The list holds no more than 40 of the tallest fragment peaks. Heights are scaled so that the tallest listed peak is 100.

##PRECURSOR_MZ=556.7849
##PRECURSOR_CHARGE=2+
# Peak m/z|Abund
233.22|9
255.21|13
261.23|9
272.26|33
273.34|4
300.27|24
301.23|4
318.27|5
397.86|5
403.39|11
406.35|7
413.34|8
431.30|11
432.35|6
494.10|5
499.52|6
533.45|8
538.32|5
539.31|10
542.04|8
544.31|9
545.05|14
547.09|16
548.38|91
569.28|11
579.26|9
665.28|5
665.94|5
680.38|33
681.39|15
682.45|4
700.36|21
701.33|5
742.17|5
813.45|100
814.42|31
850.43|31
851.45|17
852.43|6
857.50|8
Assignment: WILMYMQK (confidence 99%)
Calculated monoisotopic mass: 1111.5558 Da | Bond coverage: 4 of 7
Fragment annotation: 406.35 y3, 569.28 y4, 700.36 y5, 813.45 y6, 300.27 b2, 413.34 b3, 544.31 b4, 272.26 a2, 701.33 y5 iso1, 814.42 y6 iso1

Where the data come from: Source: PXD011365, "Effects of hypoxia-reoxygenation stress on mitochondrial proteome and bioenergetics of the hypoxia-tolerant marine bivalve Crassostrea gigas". Sample species: Magallana gigas. Digestion: trypsin. Fragment m/z values are accurate only to about 0.5.